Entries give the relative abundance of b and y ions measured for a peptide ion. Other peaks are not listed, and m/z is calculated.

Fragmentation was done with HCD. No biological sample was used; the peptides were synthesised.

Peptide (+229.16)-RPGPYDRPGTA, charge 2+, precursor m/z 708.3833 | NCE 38
(191.10; 4) (y2+)
(345.18; 11) (y4+)
(386.27; 70) (b1+)
(458.25; 25) (b6++)
(501.28; 55) (y5+)
(536.30; 35) (b7++)
(613.34; 3) (b9++)
(616.30; 2) (y6+)
(663.86; 9) (b10++)
(800.46; 2) (b5+)
(876.42; 4) (y8+)
(915.49; 38) (b6+)
(933.44; 4) (y9+)
(1030.50; 100) (y10+)

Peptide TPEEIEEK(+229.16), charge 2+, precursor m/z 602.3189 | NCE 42
(199.11; 85) (b2+)
(328.15; 35) (b3+)
(376.28; 97) (y1+)
(457.19; 41) (b4+)
(505.32; 69) (y2+)
(634.36; 100) (y3+)
(747.45; 50) (y4+)
(876.49; 24) (y5+)
(1005.53; 19) (y6+)

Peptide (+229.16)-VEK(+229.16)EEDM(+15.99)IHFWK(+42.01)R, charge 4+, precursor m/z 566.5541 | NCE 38
(175.12; 12) (y1+)
(329.24; 3) (b1+)
(339.69; 2) (y4++)
(345.22; 7) (y2+)
(408.22; 29) (y5++)
(408.27; 7) (b3++)
(458.28; 3) (b2+)
(464.76; 1) (y6++)
(472.79; 11) (b4++)
(529.28; 4) (b9+++)
(531.30; 34) (y3+)
(537.32; 11) (b5++)
(538.28; 2) (y7++)
(578.30; 2) (b10+++)
(594.83; 100) (b6++)
(640.33; 1) (b11+++)
(668.35; 28) (b7++)
(678.37; 64) (y4+)
(724.89; 9) (b8++)
(793.42; 1) (b9++)
(815.43; 20) (y5+)
(928.52; 2) (y6+)

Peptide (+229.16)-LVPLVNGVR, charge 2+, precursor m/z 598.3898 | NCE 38
(175.12; 48) (y1+)
(274.19; 2) (y2+)
(331.21; 7) (y3+)
(343.25; 100) (b1+)
(377.73; 1) (y7++)
(442.32; 77) (b2+)
(445.25; 4) (y4+)
(539.38; 3) (b3+)
(544.32; 4) (y5+)
(652.46; 23) (b4+)
(657.40; 2) (y6+)
(751.53; 7) (b5+)
(754.46; 40) (y7+)
(853.53; 12) (y8+)
(865.57; 3) (b6+)
(922.59; 3) (b7+)

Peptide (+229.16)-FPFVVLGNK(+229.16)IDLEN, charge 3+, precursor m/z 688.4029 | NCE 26
(133.06; 21) (y1+)
(262.10; 16) (y2+)
(375.19; 9) (y3+)
(377.24; 6) (b1+)
(490.21; 6) (y4+)
(566.31; 4) (y8++)
(603.30; 19) (y5+)
(621.36; 17) (b3+)
(622.86; 10) (y9++)
(720.43; 62) (b4+)
(730.96; 100) (b9++)
(787.50; 74) (b10++)
(819.50; 80) (b5+)
(845.01; 50) (b11++)
(901.55; 46) (b12++)
(932.58; 9) (b6+)
(960.56; 5) (y6+)
(966.07; 29) (b13++)
(1074.60; 9) (y7+)
(1131.62; 25) (y8+)
(1244.70; 7) (y9+)

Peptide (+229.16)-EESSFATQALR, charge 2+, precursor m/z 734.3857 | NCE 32
(175.12; 100) (y1+)
(288.20; 9) (y2+)
(359.21; 47) (b1+)
(487.30; 7) (y4+)
(488.26; 51) (b2+)
(575.29; 22) (b3+)
(588.35; 11) (y5+)
(659.38; 16) (y6+)
(662.32; 41) (b4+)
(806.45; 14) (y7+)
(809.39; 61) (b5+)
(880.42; 66) (b6+)
(893.48; 17) (y8+)
(980.52; 55) (y9+)
(981.47; 50) (b7+)
(1109.56; 80) (y10+)
(1180.57; 36) (b9+)
(1293.65; 33) (b10+)

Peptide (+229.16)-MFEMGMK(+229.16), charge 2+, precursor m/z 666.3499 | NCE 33
(361.21; 100) (b1+)
(376.28; 84) (y1+)
(507.32; 19) (y2+)
(508.28; 37) (b2+)
(564.34; 67) (y3+)
(637.32; 86) (b3+)
(695.38; 76) (y4+)
(768.36; 36) (b4+)
(824.42; 38) (y5+)
(825.38; 32) (b5+)
(956.42; 20) (b6+)
(971.49; 70) (y6+)

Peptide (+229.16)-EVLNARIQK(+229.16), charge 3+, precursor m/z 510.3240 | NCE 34
(252.67; 8) (y2++)
(309.21; 14) (y3++)
(359.21; 41) (b1+)
(376.28; 59) (y1+)
(387.26; 8) (y4++)
(422.78; 16) (y5++)
(456.78; 73) (b6++)
(458.28; 53) (b2+)
(504.33; 100) (y2+)
(513.32; 7) (b7++)
(536.35; 23) (y7++)
(571.37; 39) (b3+)
(577.35; 17) (b8++)
(585.88; 52) (y8++)
(617.42; 48) (y3+)
(685.41; 43) (b4+)

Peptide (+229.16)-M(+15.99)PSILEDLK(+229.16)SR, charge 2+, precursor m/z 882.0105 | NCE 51
(175.12; 71) (y1+)
(262.15; 26) (y2+)
(377.21; 16) (b1+)
(424.26; 4) (y5++)
(619.41; 10) (y3+)
(732.49; 100) (y4+)
(847.52; 20) (y5+)
(976.56; 4) (y6+)
(1089.65; 8) (y7+)
(1202.73; 5) (y8+)
(1289.76; 3) (y9+)
(1386.82; 11) (y10+)